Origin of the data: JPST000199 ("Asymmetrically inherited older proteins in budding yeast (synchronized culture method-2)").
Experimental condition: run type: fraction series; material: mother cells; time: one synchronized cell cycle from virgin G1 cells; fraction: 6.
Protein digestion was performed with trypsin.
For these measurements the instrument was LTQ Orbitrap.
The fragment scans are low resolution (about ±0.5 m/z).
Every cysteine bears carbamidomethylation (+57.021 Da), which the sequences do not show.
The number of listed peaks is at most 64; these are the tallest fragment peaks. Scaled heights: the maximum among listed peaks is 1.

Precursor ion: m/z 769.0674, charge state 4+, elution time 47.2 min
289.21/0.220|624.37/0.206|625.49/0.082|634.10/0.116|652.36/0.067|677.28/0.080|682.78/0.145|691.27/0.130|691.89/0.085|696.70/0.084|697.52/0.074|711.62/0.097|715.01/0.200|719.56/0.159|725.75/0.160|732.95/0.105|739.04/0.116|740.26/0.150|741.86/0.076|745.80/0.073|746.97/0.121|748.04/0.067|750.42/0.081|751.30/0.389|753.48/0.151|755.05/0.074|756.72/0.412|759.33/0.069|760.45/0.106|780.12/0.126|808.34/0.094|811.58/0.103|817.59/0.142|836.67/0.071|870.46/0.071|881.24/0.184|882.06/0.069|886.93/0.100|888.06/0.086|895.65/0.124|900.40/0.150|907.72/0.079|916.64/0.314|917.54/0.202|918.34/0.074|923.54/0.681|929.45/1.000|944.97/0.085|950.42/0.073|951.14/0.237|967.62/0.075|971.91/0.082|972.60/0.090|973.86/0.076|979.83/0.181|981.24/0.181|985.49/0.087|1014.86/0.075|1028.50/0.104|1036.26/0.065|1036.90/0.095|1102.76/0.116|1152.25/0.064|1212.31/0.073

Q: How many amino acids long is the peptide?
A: Peptide length = 26 residues.

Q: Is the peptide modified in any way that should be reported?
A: Negative.

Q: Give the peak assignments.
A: [(289.21, "y2+ +NR"), (624.37, "y5+ +GYD"), (900.40, "y7+ +EF"), (1028.50, "y8+ +Q"), (711.62, "y11++ +HQQ"), (780.12, "y12++ +H"), (881.24, "y14++ +SD"), (916.64, "y15++ +A"), (981.24, "y16++ +E"), (1102.76, "y18++ +DQ"), (808.34, "y20+++ +SM"), (652.36, "b6+"), (870.46, "b8+ +SM"), (985.49, "b9+ +D"), (895.65, "b16++"), (682.78, "b18+++ +QQ"), (1152.25, "b20++ +QE"), (929.45, "b24+++"), (691.89, "b13-H2O++"), (625.49, "y5+ M+1")]

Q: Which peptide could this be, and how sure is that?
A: HSGNQQSMDQEASDHHQQQEFGYDNR
Est. probability: 0.99
Other candidates: none close

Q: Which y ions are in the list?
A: y2, y5, y7, y8, y11, y12, y14, y15, y16, y18 and y20.

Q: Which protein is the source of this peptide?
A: Nuclear fusion protein BIK1 (BIK1, P11709), residues 130 to 155.

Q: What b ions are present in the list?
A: b6, b8, b9, b16, b18, b20 and b24.

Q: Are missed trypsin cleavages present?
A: None present.